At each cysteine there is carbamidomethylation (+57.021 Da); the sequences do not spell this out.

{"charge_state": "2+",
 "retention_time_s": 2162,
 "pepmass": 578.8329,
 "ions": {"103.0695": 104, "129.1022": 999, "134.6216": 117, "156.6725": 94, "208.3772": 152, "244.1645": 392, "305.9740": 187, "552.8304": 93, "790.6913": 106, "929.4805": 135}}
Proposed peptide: KELVLESNPK (60%)
Precursor neutral mass: 1155.651 Da
Annotated peaks:
y1-H2O+ 129.1022
y2+ 244.1645

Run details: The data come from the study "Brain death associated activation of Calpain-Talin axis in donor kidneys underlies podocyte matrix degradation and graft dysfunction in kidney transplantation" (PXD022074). The sample was obtained from Homo sapiens. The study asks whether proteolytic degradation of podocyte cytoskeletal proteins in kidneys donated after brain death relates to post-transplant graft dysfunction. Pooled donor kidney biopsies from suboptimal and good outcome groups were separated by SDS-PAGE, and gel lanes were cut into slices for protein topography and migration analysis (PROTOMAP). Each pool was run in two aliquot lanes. The enzyme used for digestion was trypsin. The instrument used was Q Exactive HF.